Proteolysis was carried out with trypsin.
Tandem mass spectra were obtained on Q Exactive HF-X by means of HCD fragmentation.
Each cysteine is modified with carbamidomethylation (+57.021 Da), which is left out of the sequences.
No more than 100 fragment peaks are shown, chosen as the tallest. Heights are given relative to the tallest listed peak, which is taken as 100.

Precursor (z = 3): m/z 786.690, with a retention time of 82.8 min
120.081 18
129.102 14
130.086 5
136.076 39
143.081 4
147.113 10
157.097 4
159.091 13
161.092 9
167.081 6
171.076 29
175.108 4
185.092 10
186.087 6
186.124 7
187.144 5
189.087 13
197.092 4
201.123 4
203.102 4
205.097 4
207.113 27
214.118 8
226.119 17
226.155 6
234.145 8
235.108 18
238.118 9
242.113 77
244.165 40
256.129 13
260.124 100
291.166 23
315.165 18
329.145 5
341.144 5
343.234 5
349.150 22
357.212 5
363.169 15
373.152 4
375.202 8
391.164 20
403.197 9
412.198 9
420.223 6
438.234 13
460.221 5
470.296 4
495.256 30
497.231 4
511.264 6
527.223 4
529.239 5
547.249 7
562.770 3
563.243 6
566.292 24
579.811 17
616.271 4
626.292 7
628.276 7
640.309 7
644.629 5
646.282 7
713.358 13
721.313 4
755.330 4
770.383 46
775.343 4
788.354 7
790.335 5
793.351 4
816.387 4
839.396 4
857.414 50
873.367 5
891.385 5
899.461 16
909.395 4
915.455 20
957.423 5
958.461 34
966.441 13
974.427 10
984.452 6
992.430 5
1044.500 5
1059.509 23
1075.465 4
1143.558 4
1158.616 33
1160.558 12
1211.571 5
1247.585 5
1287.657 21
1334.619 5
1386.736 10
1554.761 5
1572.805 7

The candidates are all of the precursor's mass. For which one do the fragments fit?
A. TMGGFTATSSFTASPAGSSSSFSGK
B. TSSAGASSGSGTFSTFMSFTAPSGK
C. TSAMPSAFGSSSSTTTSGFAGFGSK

TSAMPSAFGSSSSTTTSGFAGFGSK, choice C. Match counts for b and y ions: 3 for A, 3 for B and 20 for C.

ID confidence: high, 99%
Fragment annotation:
- imm. F, 120.081
- y1-H2O, 129.102
- y1-NH3, 130.086
- y1, 147.113
- int. PS-CO, 157.097
- a2, 161.092
- int. PS-H2O, 167.081
- b2-H2O, 171.076
- int. TT-CO, 175.108
- int. PS, 185.092
- b2, 189.087
- int. TT, 203.102
- int. FG, 205.097
- y2, 234.145
- int. PSA-H2O, 238.118
- b3-H2O, 242.113
- int. PSA, 256.129
- b3, 260.124
- y3, 291.166
- int. GFGS, 349.150
- a4, 363.169
- b4-H2O, 373.152
- b4, 391.164
- int. PSAF, 403.197
- y4-H2O, 420.223
- y4, 438.234
- int. PSAFG, 460.221
- y5, 495.256
- int. PSAFGS, 547.249
- y6, 566.292
- b7-H2O, 628.276
- b7, 646.282
- y7, 713.358
- y8, 770.383
- b8-H2O, 775.343
- b8, 793.351
- y9-H2O, 839.396
- y9, 857.414
- y10, 958.461
- y21++, 984.452
- y11, 1059.509
- y12, 1160.558
- y13, 1247.585
- y14, 1334.619